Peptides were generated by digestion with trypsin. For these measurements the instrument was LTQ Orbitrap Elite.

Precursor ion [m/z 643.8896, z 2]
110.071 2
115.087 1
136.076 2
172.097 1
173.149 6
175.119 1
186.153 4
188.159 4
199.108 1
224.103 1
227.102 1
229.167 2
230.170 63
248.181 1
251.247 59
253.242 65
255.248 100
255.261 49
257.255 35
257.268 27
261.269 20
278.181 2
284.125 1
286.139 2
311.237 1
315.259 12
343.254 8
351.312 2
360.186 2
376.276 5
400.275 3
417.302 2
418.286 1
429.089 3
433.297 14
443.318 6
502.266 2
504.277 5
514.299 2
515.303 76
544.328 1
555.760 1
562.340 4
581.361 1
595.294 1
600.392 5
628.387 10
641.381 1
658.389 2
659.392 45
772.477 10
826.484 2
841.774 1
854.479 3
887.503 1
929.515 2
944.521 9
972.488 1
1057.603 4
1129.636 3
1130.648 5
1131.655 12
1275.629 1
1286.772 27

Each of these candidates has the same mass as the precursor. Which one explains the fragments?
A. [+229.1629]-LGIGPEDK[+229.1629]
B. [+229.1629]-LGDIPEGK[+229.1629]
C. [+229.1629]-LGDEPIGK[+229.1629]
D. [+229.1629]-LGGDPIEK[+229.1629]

B: [+229.1629]-LGDIPEGK[+229.1629].

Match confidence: 0.99
Labelled peaks: 230.170 [intact tag], 284.125 [PEG internal], 286.139 [GDI internal], 315.259 [a1], 343.254 [b1], 376.276 [y1], 400.275 [b2], 433.297 [y2], 515.303 [b3], 544.328 [y3-H2O], 562.340 [y3], 600.392 [a4], 628.387 [b4], 641.381 [y4-H2O], 659.392 [y4], 772.477 [y5], 826.484 [a6], 854.479 [b6], 887.503 [y6], 944.521 [y7], 1286.772 [parent]